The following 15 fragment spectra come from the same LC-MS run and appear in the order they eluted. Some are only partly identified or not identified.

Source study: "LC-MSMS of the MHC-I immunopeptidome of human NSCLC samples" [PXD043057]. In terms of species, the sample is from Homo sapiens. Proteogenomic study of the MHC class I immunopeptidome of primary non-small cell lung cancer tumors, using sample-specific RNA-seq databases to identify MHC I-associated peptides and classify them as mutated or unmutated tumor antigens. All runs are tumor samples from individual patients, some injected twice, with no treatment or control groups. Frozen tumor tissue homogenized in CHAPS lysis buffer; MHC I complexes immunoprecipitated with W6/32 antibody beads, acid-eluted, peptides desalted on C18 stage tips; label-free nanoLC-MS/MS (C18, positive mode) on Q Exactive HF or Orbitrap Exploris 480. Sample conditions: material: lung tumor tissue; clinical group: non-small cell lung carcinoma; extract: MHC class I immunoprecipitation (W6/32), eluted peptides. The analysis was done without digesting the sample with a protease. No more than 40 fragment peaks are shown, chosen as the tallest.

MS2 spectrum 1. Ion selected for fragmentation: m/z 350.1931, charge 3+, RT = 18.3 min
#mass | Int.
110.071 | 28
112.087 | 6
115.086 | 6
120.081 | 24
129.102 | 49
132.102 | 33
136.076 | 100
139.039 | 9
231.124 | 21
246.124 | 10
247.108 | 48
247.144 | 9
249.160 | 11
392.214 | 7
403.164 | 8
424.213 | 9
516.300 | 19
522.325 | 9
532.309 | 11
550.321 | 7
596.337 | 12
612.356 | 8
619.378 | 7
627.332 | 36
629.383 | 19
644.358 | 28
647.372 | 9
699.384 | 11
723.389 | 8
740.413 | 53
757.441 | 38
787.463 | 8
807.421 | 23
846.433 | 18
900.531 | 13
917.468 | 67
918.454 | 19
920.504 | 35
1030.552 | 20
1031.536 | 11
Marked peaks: y1 (132.102) | y5 (629.383) | y6 (757.441) | y7 (920.504) | b6 (846.433) | b7 (917.468) | y5-NH3 (612.356) | y6-NH3 (740.413) | b3-NH3 (403.164) | R-NH3 immonium (112.087) | Y immonium (136.076)
Proposed sequence: QYQNRRAL (0.99)
Theoretical neutral mass: 1047.5574 Da
Protein's organism: Homo sapiens
Order not fixed by the main ion series: N4-R6

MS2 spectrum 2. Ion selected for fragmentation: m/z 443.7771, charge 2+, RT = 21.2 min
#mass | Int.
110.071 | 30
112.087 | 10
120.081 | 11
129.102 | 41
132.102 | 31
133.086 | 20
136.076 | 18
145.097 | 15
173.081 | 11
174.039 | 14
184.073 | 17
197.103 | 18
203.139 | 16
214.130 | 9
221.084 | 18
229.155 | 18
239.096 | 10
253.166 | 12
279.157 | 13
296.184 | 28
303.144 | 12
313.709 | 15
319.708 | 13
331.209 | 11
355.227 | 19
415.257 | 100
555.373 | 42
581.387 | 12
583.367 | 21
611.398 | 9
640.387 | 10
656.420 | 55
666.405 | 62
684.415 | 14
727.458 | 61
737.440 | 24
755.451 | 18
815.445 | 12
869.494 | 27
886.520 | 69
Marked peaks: y1 (132.102) | y2 (203.139) | b6 (583.367) | b7 (684.415) | b8 (755.451) | b2-NH3 (253.166) | b7-H2O (666.405) | b8-H2O (737.440) | a6 (555.373) | a7 (656.420) | a8 (727.458) | R-NH3 immonium (112.087)
Proposed sequence: LRKGGATAL (0.75)

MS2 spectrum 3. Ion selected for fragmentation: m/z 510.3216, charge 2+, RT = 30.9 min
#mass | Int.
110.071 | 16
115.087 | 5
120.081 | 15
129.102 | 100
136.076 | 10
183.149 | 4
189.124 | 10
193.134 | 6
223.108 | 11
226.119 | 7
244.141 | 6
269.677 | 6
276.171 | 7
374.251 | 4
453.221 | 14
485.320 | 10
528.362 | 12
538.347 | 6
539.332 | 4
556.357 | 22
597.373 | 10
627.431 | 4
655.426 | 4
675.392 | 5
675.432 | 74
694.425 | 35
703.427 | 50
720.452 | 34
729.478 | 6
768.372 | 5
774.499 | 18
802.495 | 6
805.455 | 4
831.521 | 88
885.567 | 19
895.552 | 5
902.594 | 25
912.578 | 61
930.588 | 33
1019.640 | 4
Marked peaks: y2 (189.124) | b2 (244.141) | b4 (485.320) | b5 (556.357) | b6 (703.427) | b7 (831.521) | b8 (930.588) | b5-H2O (538.347) | b5-NH3 (539.332) | b5-H2O(2+) (269.677) | b8-H2O (912.578) | a5 (528.362) | a6 (675.432) | a8 (902.594) | precursor (1019.640) | int FK (276.171) | F immonium (120.081)
Proposed sequence: SRLKAFKVA (0.99)
Theoretical neutral mass: 1018.6287 Da
Protein's organism: Homo sapiens
Order not fixed by the main ion series: S1-R2, L3-K4

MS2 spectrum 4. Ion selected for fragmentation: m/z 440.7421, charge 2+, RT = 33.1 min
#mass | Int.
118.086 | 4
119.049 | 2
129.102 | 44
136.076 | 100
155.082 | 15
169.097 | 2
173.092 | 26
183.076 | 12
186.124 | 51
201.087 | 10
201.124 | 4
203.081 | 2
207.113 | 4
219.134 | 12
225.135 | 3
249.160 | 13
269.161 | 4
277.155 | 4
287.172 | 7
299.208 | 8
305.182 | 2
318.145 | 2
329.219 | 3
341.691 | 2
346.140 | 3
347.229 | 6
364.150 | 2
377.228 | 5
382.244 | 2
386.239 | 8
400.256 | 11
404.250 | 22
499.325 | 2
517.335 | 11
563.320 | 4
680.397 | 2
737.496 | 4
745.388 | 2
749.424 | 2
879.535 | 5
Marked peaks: y1 (118.086) | y2 (219.134) | y3 (347.229) | y4 (404.250) | y5 (517.335) | y6 (680.397) | b2 (201.087) | b3 (364.150) | y2-H2O (201.124) | y3-H2O (329.219) | y4-H2O (386.239) | y5-H2O (499.325) | b2-H2O (183.076) | b3-H2O (346.140) | b7-H2O (745.388) | a2 (173.092) | int GK (186.124) | int YL-CO (249.160) | int GKT-H2O (269.161) | int YL (277.155) | int GKT (287.172) | int LGK (299.208) | int LGKT (400.256) | Y immonium (136.076)
Proposed sequence: EAYLGKTV (0.98)
Theoretical neutral mass: 879.4702 Da
Protein's organism: Homo sapiens
Order not fixed by the main ion series: E1-A2

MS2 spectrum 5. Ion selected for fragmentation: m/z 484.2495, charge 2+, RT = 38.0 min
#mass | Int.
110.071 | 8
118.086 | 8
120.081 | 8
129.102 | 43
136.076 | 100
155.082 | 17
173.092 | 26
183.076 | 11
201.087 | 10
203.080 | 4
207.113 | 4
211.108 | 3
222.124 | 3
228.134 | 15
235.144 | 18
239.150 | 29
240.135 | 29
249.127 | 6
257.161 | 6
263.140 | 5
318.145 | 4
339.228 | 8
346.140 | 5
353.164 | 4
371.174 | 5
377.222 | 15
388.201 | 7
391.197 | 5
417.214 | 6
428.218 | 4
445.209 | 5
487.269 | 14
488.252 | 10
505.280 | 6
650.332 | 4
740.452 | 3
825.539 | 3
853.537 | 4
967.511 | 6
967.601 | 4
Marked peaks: y1 (118.086) | y2 (249.127) | y3 (377.222) | y4 (505.280) | b2 (201.087) | y4-H2O (487.269) | y4-NH3 (488.252) | b2-H2O (183.076) | b3-H2O (346.140) | b4-H2O (445.209) | a2 (173.092) | int VQ (228.134) | int YV-CO (235.144) | int QK (257.161) | int YV (263.140) | int QKM (388.201) | int YVQ (391.197) | Y immonium (136.076)
Proposed sequence: EAYVQKMV (0.95)
Theoretical neutral mass: 966.4845 Da
Protein's organism: Homo sapiens
Order not fixed by the main ion series: E1-A2, Y3-V4

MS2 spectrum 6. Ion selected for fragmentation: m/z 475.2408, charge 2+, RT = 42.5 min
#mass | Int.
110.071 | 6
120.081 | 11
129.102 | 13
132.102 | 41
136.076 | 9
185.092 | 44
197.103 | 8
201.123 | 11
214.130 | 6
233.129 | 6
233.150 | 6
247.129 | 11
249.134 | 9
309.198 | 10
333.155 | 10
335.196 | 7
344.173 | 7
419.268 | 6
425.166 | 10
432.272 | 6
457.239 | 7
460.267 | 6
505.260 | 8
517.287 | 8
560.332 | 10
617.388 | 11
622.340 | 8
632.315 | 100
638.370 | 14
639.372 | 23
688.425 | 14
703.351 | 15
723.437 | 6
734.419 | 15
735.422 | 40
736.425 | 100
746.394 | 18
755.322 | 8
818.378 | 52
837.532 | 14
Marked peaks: y1 (132.102) | y2 (247.129) | b2 (214.130) | b4 (460.267) | b5 (517.287) | b6 (632.315) | b7 (703.351) | b8 (818.378) | b2-NH3 (197.103) | b3-NH3 (344.173) | a4 (432.272) | F immonium (120.081)
Proposed sequence: GRFVGDADL (0.99)
Theoretical neutral mass: 948.4665 Da
Protein's organism: Homo sapiens
Order not fixed by the main ion series: G1-R2, F3-V4

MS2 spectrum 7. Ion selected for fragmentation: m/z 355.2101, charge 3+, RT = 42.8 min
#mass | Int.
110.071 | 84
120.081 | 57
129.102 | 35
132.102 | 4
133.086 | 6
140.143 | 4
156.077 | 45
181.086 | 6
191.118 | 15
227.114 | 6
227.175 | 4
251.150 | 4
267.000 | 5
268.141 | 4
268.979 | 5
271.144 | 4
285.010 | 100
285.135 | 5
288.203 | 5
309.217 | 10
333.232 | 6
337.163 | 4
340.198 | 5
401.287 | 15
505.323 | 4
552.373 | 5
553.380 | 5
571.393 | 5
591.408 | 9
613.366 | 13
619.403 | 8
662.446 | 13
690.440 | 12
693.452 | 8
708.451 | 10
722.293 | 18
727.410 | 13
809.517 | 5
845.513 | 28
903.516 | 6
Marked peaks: y1 (156.077) | y2 (227.114) | y3 (340.198) | y6 (708.451) | y7 (845.513) | a2 (191.118) | int HL (251.150) | int FH (285.135) | H immonium (110.071) | F immonium (120.081)
Proposed sequence: AFHLRVLAH (0.90)
Theoretical neutral mass: 1062.6087 Da
Protein's organism: Homo sapiens
Order not fixed by the main ion series: A1-F2, L4-V6

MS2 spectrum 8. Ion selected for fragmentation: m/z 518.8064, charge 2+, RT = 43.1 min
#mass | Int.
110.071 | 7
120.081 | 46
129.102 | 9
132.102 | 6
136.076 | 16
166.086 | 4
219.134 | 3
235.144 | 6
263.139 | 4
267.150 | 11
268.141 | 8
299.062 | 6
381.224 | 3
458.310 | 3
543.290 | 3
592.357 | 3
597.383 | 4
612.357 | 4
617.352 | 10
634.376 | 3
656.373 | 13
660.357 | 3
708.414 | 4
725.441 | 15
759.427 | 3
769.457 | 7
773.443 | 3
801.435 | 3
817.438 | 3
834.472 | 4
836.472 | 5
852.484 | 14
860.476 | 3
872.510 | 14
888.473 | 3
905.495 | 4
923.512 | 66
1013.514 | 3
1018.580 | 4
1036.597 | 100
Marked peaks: y1 (132.102) | y4 (458.310) | b6 (834.472) | b7 (905.495) | y5-NH3 (597.383) | y6-NH3 (725.441) | y7-NH3 (872.510) | b5-H2O (660.357) | b6-NH3 (817.438) | b7-NH3 (888.473) | a2 (267.150) | F immonium (120.081)
Proposed sequence: FFQRVRAL (0.90)
Theoretical neutral mass: 1035.5978 Da
Protein's organism: Homo sapiens
Order not fixed by the main ion series: F1-R4, V5-R6

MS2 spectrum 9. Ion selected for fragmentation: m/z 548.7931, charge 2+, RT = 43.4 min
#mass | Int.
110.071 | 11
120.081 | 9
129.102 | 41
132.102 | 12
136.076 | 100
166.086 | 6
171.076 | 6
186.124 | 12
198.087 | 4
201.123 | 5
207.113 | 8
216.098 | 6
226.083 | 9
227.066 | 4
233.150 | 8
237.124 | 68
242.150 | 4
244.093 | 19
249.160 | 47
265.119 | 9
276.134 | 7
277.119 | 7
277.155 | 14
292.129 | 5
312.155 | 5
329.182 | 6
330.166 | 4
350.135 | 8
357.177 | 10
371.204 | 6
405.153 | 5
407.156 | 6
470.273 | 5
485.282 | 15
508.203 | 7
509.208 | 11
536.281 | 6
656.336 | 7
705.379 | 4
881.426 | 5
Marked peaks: y1 (166.086) | y2 (237.124) | y5 (536.281) | b2 (277.155) | a2 (249.160) | int YQ (292.129) | F immonium (120.081) | Y immonium (136.076)
Proposed sequence: IYQRLADAF (0.25)

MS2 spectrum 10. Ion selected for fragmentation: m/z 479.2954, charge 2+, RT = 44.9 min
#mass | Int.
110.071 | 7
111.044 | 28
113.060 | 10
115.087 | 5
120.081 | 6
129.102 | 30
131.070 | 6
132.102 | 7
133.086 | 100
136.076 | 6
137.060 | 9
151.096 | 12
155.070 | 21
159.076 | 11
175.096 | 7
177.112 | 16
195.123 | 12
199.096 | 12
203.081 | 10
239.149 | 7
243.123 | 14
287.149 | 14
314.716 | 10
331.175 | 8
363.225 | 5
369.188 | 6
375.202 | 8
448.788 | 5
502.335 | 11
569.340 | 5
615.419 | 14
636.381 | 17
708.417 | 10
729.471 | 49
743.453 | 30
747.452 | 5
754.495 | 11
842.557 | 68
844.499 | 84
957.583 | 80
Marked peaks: y1 (132.102) | y4 (502.335) | y5 (615.419) | y7 (842.557) | b5 (569.340) | b6(2+) (363.225) | y6-NH3 (754.495) | b6-NH3 (708.417) | a2 (159.076) | precursor (957.583)
Proposed sequence: DARLLRTI (0.98)
Theoretical neutral mass: 956.5767 Da
Protein's organism: Homo sapiens
Order not fixed by the main ion series: A2-R3

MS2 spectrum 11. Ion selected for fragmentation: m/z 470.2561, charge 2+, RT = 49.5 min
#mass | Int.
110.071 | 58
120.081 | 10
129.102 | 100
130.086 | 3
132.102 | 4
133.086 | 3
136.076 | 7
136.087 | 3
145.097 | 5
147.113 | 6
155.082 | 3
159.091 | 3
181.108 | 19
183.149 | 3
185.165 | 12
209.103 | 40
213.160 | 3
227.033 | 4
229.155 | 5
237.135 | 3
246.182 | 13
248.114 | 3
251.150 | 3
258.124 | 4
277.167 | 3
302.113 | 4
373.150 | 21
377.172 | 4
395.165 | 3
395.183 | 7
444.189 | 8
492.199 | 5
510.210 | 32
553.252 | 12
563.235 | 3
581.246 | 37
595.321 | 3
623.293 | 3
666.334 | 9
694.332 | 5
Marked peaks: y2 (246.182) | b2 (209.103) | b3 (395.183) | b4 (510.210) | b5 (581.246) | b6 (694.332) | y2-NH3 (229.155) | b3-H2O (377.172) | b4-H2O (492.199) | b5-H2O (563.235) | a2 (181.108) | a5 (553.252) | a6 (666.334) | int AW (258.124) | int WD (302.113) | int AWD (373.150) | int AWDA (444.189) | H immonium (110.071) | W immonium (159.091)
Proposed sequence: HAWDALKV (0.85)
Theoretical neutral mass: 938.4974 Da
Protein's organism: Homo sapiens
Order not fixed by the main ion series: H1-A2, K7-V8

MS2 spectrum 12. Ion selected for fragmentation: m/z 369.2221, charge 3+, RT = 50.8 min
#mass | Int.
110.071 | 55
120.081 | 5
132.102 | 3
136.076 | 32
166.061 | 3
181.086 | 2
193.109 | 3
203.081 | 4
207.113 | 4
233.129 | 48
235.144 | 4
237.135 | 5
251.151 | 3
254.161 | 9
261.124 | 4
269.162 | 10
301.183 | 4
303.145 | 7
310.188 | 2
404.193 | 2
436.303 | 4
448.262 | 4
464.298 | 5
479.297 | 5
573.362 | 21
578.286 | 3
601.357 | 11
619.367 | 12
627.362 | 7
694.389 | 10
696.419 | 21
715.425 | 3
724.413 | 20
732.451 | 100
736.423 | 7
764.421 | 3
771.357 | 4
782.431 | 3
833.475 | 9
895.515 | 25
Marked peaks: y1 (132.102) | y2 (269.162) | y4 (479.297) | y6 (732.451) | y7 (895.515) | y7(2+) (448.262) | b5 (627.362) | b6 (724.413) | y2-H2O (251.151) | y6-NH3 (715.425) | a6 (696.419) | int PY-CO (233.129) | int PR (254.161) | int PY (261.124) | int PRPI (464.298) | int PRPIH (601.357) | H immonium (110.071) | Y immonium (136.076)
Proposed sequence: IPYPRPIHL (0.99)
Theoretical neutral mass: 1104.6444 Da
Protein's organism: Homo sapiens
Order not fixed by the main ion series: I1-P2, P4-R5

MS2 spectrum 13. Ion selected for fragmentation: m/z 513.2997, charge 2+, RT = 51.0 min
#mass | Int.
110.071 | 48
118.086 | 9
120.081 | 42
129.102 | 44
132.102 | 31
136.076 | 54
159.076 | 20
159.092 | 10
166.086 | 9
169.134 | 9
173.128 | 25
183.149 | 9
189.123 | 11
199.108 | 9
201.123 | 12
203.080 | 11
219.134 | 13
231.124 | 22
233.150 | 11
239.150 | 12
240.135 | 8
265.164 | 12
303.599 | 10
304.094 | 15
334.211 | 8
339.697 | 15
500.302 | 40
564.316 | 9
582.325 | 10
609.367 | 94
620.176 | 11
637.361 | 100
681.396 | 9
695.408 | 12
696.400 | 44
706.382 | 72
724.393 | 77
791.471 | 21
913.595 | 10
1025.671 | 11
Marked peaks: y1 (132.102) | y2 (189.123) | b4 (500.302) | b5 (637.361) | b6 (724.393) | b2-NH3 (239.150) | b6-H2O (706.382) | a5 (609.367) | a6 (696.400) | H immonium (110.071)
Proposed sequence: VRIMHSLGL (0.95)
Theoretical neutral mass: 1024.5852 Da
Protein's organism: Homo sapiens
Order not fixed by the main ion series: V1-M4

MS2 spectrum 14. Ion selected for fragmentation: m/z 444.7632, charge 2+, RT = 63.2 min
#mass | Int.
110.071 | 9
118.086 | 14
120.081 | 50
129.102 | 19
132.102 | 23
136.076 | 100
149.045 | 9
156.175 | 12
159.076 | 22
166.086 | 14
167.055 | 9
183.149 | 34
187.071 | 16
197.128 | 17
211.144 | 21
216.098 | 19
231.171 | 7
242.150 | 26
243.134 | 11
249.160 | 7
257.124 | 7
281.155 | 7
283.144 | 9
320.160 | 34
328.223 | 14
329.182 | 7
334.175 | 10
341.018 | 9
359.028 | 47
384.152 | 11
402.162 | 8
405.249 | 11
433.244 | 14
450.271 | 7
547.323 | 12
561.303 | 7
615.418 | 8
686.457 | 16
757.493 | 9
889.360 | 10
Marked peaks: y1 (118.086) | y2 (231.171) | y3 (328.223) | b3 (320.160) | b4 (433.244) | b6 (561.303) | a4 (405.249) | int LGA (242.150) | Y immonium (136.076)
Proposed sequence: GYVLGAPLV (0.90)
Theoretical neutral mass: 887.5117 Da
Protein's organism: Homo sapiens
Order not fixed by the main ion series: G1-V3, G5-A6

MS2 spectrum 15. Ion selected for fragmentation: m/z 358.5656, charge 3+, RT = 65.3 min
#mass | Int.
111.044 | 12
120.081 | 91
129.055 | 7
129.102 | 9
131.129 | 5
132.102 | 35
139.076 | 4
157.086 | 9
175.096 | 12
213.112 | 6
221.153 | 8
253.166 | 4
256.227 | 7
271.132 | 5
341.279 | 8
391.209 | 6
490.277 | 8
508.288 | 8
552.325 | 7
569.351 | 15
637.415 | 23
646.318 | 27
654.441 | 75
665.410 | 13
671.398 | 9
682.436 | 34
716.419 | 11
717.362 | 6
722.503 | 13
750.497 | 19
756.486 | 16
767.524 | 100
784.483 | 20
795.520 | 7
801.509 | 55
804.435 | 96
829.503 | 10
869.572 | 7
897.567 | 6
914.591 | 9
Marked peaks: y1 (132.102) | b5 (569.351) | b6 (682.436) | b7 (795.520) | b2-NH3 (253.166) | b5-NH3 (552.325) | b6-NH3 (665.410) | a6 (654.441) | a7 (767.524) | F immonium (120.081)
Proposed sequence: IRKGNLLFL (0.60) / LRGNKLLFL (0.35)